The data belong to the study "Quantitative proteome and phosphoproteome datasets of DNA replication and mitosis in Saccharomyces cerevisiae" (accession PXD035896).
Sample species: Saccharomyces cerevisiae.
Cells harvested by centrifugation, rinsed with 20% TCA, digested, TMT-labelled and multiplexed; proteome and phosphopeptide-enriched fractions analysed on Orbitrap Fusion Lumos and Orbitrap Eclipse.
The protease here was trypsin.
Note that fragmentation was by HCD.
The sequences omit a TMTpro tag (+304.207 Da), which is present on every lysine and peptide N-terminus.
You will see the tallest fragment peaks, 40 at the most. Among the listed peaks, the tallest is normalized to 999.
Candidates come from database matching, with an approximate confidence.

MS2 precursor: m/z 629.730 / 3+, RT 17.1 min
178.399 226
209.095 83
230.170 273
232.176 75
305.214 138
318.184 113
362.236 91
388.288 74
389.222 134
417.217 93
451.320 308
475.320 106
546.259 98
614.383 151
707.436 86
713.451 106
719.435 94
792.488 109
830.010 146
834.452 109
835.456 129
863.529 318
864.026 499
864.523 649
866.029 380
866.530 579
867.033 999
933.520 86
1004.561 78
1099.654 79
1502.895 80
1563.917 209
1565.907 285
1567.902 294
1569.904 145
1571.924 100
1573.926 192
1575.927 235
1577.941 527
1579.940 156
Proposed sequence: GITEEVAKK
Probability correct: 0.90
Other possibilities: none close
PTMs: only the fixed ones
Matched intensity: 11%
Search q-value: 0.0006
Assigned peaks:
- whole tag, 305.214
- b1, 362.236
- y1, 451.320
- b2, 475.320
- b5, 834.452
- b6, 933.520
- b7, 1004.561